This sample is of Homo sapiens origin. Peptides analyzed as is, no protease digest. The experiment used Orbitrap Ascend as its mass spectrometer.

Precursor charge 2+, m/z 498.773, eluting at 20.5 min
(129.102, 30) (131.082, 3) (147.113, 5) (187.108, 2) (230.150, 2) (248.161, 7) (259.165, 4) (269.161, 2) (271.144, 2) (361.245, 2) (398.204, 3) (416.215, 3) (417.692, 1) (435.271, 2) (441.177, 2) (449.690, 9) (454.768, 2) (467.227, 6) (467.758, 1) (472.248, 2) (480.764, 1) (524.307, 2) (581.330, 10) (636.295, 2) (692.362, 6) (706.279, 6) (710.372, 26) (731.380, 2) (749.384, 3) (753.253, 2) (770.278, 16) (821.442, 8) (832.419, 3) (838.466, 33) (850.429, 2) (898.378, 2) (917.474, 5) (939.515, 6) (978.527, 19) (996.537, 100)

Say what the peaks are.
147.11 -> y1 +K | 248.16 -> y2 +T | 361.25 -> y3 +L | 524.31 -> y4 +Y | 581.33 -> y5 +G | 710.37 -> y6 +E | 838.47 -> y7 +K | 939.52 -> y8 +T | 416.22 -> b4 | 636.30 -> b6 +GY | 749.38 -> b7 +L | 850.43 -> b8 +T | 129.10 -> y1-H2O | 230.15 -> y2-H2O | 692.36 -> y6-H2O | 821.44 -> y7-NH3 | 269.16 -> b3-H2O | 398.20 -> b4-H2O | 731.38 -> b7-H2O | 832.42 -> b8-H2O | 131.08 -> a2 | 996.54 -> precursor

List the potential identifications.
GTKEGYLTK (0.99)